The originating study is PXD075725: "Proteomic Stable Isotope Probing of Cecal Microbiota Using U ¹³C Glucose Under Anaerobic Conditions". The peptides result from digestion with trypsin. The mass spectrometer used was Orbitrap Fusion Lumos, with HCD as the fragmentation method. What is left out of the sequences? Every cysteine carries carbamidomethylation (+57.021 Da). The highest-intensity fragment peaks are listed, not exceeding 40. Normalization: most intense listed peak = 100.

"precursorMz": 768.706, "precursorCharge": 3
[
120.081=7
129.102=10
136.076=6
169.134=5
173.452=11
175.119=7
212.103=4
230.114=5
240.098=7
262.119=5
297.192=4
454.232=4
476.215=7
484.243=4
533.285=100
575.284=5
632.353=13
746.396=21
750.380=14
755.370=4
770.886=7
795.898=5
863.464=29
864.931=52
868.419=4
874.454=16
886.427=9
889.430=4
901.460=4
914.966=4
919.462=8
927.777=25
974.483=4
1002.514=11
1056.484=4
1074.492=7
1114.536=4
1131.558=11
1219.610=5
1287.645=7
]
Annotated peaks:
F immonium: 120.081
y1: 175.119
b3-H2O: 212.103
b3: 230.114
int. NF: 262.119
b5-H2O: 454.232
y4: 533.285
y5: 632.353
y6: 746.396
b10-H2O: 868.419
y7: 874.454
b10: 886.427
y8: 1002.514
b12-H2O: 1056.484
b12: 1074.492
y9-NH3: 1114.536
y9: 1131.558
y11: 1287.645
Best match: AGTIESAANAMGVEQQNVPNFR
Match confidence: confident, 99%
Other contenders: none close
Modified residues: none
Chemical formula: C96H154N30O34S
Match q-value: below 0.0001
Neutral mass: 2303.096 Da
Stretches of unproven order: A1-T3, I4-A10, P19-F21